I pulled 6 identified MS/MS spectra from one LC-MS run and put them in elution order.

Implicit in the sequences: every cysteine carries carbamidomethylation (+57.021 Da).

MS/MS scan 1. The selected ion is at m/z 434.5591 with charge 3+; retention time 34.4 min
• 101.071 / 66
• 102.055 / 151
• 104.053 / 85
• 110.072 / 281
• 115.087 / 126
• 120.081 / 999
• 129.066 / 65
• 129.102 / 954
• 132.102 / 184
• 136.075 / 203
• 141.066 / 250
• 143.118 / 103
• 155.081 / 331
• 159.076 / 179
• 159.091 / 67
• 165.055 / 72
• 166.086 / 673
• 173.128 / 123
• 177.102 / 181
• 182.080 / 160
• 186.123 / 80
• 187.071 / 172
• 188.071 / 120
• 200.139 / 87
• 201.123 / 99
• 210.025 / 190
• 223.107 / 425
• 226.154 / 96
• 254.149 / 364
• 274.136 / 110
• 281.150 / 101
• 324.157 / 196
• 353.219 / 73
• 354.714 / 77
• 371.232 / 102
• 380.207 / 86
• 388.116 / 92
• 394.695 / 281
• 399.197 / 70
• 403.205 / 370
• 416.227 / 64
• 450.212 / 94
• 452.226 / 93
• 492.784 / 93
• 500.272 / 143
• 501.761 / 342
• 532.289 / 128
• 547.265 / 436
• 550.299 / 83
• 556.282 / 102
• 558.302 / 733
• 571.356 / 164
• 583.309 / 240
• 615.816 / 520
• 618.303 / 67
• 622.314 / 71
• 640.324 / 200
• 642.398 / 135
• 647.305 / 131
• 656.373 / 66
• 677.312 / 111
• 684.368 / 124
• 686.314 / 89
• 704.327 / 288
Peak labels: y4 = 450.212; y5 +P = 547.265; y5^2 = 274.136; y6 +A = 618.303; y8^2 +RE = 452.226; y9^2 +V = 501.761; y10^2 +L = 558.302; y11^2 +D = 615.816; b2 +AD = 187.071; b6 = 684.368; a2 = 159.076; a6 = 656.373; imm. E = 102.055; imm. M = 104.053
ID: ADLVREAPGRSM 99%
Formula: C53H92N18O18S; Calculated mass: 1300.6558 Da; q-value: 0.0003; Observed mass: 1300.655 Da; Specificity: one end was not made by the enzyme

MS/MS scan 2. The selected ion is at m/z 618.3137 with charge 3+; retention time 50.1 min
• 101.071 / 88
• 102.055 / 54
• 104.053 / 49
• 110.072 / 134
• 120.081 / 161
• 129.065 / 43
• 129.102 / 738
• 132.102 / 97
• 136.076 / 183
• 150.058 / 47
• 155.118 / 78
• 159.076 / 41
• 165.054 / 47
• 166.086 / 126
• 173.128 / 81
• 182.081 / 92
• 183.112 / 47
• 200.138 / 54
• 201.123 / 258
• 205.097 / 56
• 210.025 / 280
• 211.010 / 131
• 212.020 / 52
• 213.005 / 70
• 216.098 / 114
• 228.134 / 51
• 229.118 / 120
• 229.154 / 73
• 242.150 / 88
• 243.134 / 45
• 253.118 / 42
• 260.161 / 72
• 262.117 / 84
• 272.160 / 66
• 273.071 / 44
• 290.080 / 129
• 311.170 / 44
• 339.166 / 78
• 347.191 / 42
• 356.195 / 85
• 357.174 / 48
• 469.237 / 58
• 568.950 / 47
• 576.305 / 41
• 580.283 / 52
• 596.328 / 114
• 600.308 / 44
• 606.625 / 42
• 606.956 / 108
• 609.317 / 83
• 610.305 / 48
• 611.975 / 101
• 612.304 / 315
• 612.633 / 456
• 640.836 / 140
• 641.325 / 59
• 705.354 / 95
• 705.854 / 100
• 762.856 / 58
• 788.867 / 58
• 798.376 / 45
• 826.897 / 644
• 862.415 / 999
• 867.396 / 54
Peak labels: y1 +F = 166.086; y2 +S = 253.118; y10^2 = 576.305; y11^2 +E = 640.836; y12^2 +E = 705.354; y13^2 +D = 762.856; y14^2 +A = 798.376; y15^2 +G = 826.897; y16^2 +A = 862.415; b2 +KA = 200.138; b2-NH3 = 183.112; b3-H2O^2 = 120.081; b4-NH3 = 311.170; prec-H2O^3 = 611.975; prec-NH3^3 = 612.304; imm. E = 102.055; y12^2 M+1 = 705.854
ID: KAGADEERAETARLTSF at M+1 99%
Formula: C77H126N24O29; Calculated mass: 1850.9123 Da; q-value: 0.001; Observed mass: 1851.919 Da (M+1 peak)

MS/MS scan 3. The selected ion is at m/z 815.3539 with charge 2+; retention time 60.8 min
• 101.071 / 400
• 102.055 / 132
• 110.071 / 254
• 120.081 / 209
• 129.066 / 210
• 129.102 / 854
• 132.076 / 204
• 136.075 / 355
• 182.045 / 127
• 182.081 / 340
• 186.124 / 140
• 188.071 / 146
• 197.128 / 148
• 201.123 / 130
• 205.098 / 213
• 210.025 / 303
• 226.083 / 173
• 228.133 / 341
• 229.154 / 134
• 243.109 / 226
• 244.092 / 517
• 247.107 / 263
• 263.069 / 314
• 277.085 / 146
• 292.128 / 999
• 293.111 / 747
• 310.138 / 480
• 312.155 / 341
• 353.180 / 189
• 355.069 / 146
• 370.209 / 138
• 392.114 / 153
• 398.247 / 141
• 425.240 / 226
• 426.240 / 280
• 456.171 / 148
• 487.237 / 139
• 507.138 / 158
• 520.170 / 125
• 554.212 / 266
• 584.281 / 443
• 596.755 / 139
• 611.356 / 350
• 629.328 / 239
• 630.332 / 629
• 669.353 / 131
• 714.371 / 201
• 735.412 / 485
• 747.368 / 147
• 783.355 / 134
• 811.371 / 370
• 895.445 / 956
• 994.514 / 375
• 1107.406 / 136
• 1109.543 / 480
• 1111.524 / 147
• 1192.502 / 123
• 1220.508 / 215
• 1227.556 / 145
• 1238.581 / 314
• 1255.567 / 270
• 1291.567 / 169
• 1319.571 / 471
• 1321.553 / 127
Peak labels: y1 +Y = 182.081; y2 +Q = 310.138; y6 = 735.412; y7 +C = 895.445; y8 +V = 994.514; y9 +D = 1109.543; y10 +E = 1238.581; b2 +GA = 129.066; b3 +D = 244.092; b5 +M[Oxidation]E = 520.170; b10^2 = 554.212; b11 +L = 1220.508; b12 +V = 1319.571; y2-H2O = 292.128; y2-NH3 = 293.111; b3-H2O = 226.083; b5-CH4SO = 456.171; b12-CH4SO = 1255.567; a2 = 101.071; a11 = 1192.502; a12 = 1291.567; internal-DM[Oxidation]E = 392.114; internal-DM[Oxidation]ED = 507.138; imm. E = 102.055; imm. Y = 136.075
ID: GADM[Oxidation]EDVCGRLVQY at M+1 99%
Formula: C66H105N19O25S2; Calculated mass: 1627.6970 Da; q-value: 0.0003; Observed mass: 1628.693 Da (M+1 peak)

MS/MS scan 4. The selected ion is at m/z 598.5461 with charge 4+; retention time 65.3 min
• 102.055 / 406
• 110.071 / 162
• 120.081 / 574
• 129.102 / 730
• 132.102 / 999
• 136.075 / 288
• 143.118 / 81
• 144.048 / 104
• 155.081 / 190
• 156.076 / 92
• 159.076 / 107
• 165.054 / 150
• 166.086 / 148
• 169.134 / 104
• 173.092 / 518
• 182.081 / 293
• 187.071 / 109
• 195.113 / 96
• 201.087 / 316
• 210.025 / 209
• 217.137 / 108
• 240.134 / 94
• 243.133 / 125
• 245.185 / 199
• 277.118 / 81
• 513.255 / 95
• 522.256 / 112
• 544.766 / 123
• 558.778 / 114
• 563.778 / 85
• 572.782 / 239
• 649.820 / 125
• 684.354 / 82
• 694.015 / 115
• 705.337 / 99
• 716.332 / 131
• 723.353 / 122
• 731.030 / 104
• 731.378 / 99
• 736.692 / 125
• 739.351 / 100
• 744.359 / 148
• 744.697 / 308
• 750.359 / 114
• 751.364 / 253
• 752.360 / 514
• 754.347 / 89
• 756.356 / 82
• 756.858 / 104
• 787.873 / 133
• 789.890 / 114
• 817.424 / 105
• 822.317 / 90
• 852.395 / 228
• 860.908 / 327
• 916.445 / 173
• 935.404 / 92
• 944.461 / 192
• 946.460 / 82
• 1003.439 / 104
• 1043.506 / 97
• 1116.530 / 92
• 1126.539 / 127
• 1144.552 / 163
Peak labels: y1 +L = 132.102; y2 +L = 245.185; y7 = 817.424; y20^3 = 731.030; b2 +AE = 201.087; b10 = 1043.506; b10^2 = 522.256; b11 +T = 1144.552; b11^2 = 572.782; b13^2 +PG = 649.820; b14^2 +F = 723.353; b15^2 +E = 787.873; b16^2 +E = 852.395; b17^2 +K = 916.445; b20^3 +EGE = 716.332; b10-H2O^2 = 513.255; b11-H2O = 1126.539; b11-H2O^2 = 563.778; a2 = 173.092; internal-PG = 155.081; internal-GT = 159.076; internal-EG = 187.071; internal-EL = 243.133; internal-FE = 277.118; imm. E = 102.055; imm. F = 120.081
ID: AEGDERGTKVTPGFEEKEGELL 99%
Formula: C102H163N27O39; Calculated mass: 2390.1601 Da; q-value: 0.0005; Observed mass: 2390.155 Da; Specificity: one end was not made by the enzyme

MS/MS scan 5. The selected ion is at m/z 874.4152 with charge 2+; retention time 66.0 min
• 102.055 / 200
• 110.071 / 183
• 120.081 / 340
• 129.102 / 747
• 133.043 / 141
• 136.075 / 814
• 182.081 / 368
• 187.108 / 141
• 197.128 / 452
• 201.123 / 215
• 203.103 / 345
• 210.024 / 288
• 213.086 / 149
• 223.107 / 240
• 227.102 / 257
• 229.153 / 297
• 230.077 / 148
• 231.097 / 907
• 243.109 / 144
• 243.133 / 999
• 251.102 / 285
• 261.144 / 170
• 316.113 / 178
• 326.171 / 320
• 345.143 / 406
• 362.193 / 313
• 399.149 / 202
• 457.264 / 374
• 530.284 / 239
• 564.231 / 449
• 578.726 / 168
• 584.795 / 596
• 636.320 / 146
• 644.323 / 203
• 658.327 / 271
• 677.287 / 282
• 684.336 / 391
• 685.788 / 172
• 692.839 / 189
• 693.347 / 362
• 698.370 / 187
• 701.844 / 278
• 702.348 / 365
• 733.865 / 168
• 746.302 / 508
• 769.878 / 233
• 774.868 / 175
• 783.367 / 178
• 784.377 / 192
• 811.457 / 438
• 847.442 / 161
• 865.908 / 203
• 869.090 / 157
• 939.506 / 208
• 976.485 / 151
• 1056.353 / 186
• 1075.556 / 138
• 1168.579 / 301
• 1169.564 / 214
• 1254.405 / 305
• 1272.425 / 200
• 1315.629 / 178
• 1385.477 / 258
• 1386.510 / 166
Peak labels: y1 +Y = 182.081; y2 +Y = 345.143; b4 = 530.284; b6 +PA = 698.370; b7 +I = 811.457; b8 +Q = 939.506; b10 +ND = 1168.579; b10^2 = 584.795; b11 +F = 1315.629; b11^2 = 658.327; b12^2 +S = 701.844; b13^2 +Y = 783.367; b12-H2O^2 = 692.839; b13-NH3^2 = 774.868; imm. F = 120.081; imm. Y = 136.075; b12-H2O^2 M+1 = 693.347; b12^2 M+1 = 702.348
ID: KMRNPAIQNDFSYY at M+1 99%
Formula: C78H115N21O23S; Calculated mass: 1745.8195 Da; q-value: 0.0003; Observed mass: 1746.816 Da (M+1 peak)

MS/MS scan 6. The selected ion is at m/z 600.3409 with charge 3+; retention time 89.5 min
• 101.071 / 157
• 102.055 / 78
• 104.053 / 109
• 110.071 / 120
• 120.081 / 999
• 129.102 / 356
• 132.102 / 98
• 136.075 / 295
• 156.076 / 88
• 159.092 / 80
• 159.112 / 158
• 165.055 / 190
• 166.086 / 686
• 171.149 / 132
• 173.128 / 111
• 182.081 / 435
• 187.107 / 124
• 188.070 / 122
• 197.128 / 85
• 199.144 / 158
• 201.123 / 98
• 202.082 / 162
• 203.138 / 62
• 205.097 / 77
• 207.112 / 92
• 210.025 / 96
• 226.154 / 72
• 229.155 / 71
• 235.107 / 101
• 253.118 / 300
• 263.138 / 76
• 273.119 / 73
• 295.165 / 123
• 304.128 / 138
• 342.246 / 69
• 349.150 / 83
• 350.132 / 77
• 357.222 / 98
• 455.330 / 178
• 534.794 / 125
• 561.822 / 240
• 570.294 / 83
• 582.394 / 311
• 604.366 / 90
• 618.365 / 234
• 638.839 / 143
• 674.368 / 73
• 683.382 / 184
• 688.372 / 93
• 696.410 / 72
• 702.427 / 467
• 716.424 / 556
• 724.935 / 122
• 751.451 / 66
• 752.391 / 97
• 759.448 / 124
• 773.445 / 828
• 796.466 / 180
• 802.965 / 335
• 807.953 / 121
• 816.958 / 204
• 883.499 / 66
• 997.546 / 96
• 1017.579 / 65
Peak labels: y1 +F = 166.086; y2 +S = 253.118; b2 +SL = 201.123; b3 +R = 357.222; b10^2 = 561.822; b11^2 +L = 618.365; b13^2 +PV = 716.424; b14^2 +N = 773.445; b15^2 +S = 816.958; y2-H2O = 235.107; y3-H2O = 349.150; y3-NH3 = 350.132; b15-H2O^2 = 807.953; a2 = 173.128; internal-PV = 197.128; internal-NS = 202.082; imm. E = 102.055; imm. F = 120.081
ID: SLRPIEGNVRLPVNSF at M+1 99%
Formula: C80H132N24O23; Calculated mass: 1796.9897 Da; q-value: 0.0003; Observed mass: 1798.001 Da (M+1 peak)

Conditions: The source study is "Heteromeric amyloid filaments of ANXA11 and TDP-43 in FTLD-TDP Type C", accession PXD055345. The biological source of the sample is Homo sapiens. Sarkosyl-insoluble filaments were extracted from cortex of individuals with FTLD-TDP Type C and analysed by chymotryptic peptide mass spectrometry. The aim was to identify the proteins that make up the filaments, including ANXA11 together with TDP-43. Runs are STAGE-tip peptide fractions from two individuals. Experimental condition: material: prefrontal cortex, sarkosyl-insoluble filament extract; clinical group: FTLD-TDP type C; extract: sarkosyl-insoluble, chymotrypsin digest; fraction: 1. Digest: chymotrypsin. For these measurements the instrument was Q Exactive Plus and fragmentation was done by HCD.